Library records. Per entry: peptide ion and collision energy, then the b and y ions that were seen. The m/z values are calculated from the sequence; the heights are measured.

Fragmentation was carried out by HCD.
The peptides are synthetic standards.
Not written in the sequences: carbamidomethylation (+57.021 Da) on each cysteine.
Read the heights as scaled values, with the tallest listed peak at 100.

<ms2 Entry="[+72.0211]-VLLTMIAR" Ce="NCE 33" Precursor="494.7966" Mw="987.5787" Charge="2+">
<x>172.097 175.119 246.156 285.181 296.168 359.240 398.265 490.281 499.313 591.328 704.412 817.496</x>
<relInt>7 12 6 39 1 11 3 26 2 100 63 21</relInt>
<assignment>"b1" "y1" "y2" "b2" "y5(2+)" "y3" "b3" "y4" "b4" "y5" "y6" "y7"</assignment>
</ms2>

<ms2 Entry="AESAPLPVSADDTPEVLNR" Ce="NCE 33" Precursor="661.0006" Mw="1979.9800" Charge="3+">
<x>175.119 201.087 288.119 289.162 359.156 364.208 402.246 456.209 501.314 569.293 630.357 706.854 727.410 765.414 828.457 847.441 943.484 1058.511 1129.548 1216.580 1315.649 1412.702</x>
<relInt>20 29 11 11 3 36 16 5 30 14 18 8 100 3 20 3 17 18 11 30 4 9</relInt>
<assignment>"y1" "b2" "b3" "y2" "b4" "y6(2+)" "y3" "b5" "y4" "b6" "y5" "y13(2+)" "y6" "b8" "y7" "y16(2+)" "y8" "y9" "y10" "y11" "y12" "y13"</assignment>
</ms2>

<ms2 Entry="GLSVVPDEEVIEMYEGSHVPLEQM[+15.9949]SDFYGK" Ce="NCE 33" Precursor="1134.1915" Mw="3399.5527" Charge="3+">
<x>147.113 171.113 204.134 258.145 357.213 367.198 456.282 514.266 716.325 1188.530 1330.598 1429.667 1710.779</x>
<relInt>36 39 29 86 83 38 22 50 16 49 100 20 13</relInt>
<assignment>"y1" "b2" "y2" "b3" "b4" "y3" "b5" "y4" "y6" "y20(2+)" "y11" "y12" "y15"</assignment>
</ms2>

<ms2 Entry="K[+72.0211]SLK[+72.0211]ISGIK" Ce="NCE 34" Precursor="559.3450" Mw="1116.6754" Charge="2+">
<x>147.113 260.197 288.155 317.218 401.239 404.250 415.771 517.334 601.356 714.440 717.451 830.535 858.493 917.567 971.577</x>
<relInt>43 13 31 18 39 48 5 42 18 3 50 74 2 100 1</relInt>
<assignment>"y1" "y2" "b2" "y3" "b3" "y4" "y7(2+)" "y5" "b4" "b5" "y6" "y7" "b7" "y8" "b8"</assignment>
</ms2>

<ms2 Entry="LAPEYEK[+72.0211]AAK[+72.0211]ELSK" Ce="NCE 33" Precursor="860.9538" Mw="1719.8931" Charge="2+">
<x>147.113 185.128 234.145 347.229 411.224 476.271 676.388 747.425 768.893 818.462 1018.578 1147.620 1310.684 1439.726</x>
<relInt>51 26 97 54 10 53 52 88 19 100 69 43 44 10</relInt>
<assignment>"y1" "b2" "y2" "y3" "b4" "y4" "y5" "y6" "y12(2+)" "y7" "y8" "y9" "y10" "y11"</assignment>
</ms2>

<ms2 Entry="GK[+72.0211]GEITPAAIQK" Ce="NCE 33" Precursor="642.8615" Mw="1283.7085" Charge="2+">
<x>147.113 258.145 275.171 315.166 388.255 444.209 459.293 530.330 557.293 627.382 728.430 841.514 970.557 1010.552 1027.578</x>
<relInt>31 81 20 43 19 19 17 5 3 90 60 38 14 5 100</relInt>
<assignment>"y1" "b2" "y2" "b3" "y3" "b4" "y4" "y5" "b5" "y6" "y7" "y8" "y9" "b10" "y10"</assignment>
</ms2>

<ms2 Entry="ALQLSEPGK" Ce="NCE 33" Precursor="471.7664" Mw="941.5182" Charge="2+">
<x>147.113 185.128 204.134 259.134 301.187 313.187 379.706 426.271 430.230 436.248 517.262 630.346 758.404 871.488</x>
<relInt>11 17 9 1 100 10 1 1 5 1 24 28 16 1</relInt>
<assignment>"y1" "b2" "y2" "y5(2+)" "y3" "b3" "y7(2+)" "b4" "y4" "y8(2+)" "y5" "y6" "y7" "y8"</assignment>
</ms2>